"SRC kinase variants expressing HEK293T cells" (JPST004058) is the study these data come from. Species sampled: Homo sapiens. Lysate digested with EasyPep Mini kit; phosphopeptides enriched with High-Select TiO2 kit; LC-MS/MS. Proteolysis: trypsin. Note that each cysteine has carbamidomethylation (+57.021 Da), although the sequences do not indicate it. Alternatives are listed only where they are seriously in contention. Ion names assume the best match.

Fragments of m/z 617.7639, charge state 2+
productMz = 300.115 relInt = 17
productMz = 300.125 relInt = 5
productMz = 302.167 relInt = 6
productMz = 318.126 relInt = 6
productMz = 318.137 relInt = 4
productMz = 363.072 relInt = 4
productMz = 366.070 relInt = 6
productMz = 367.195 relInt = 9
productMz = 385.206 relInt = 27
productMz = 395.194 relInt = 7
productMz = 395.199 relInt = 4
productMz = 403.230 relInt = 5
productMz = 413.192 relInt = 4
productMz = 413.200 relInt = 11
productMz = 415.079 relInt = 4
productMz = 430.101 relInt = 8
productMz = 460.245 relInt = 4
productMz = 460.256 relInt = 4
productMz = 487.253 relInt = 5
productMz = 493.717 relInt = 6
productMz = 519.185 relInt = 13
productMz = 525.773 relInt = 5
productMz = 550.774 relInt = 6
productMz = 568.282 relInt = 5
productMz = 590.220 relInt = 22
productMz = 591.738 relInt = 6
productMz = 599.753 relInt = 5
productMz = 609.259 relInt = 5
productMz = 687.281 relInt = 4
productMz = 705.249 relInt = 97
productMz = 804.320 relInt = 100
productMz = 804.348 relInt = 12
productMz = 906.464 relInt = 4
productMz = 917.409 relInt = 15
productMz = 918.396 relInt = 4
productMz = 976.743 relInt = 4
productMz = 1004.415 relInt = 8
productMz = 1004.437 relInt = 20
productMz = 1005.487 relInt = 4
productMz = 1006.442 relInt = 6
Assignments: y3 +Y[+79.9663]EK at 519.185; y4 +A at 590.220; y5 +D at 705.249; y6 +V at 804.320; y7 +L at 917.409; y8 +S at 1004.437; b3 +ETS at 318.126; y8-H2O++ at 493.717; b3-H2O at 300.115; b4-H2O at 413.200; precursor-NH3++ at 609.259; DAY[+79.9663] internal at 430.101
Best match: ETSLVDAY[+79.9663]EK [almost certain, 99%]
Modified residues: phosphorylation on Y8 | Elemental formula: C50H80N11O23P | Intensity explained: 66% | Backbone bonds with an ion: 6 of 9 | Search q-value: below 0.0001 | Observed mass: 1233.513 Da | Residues whose order the peaks leave open: E1-T2, Y8-K10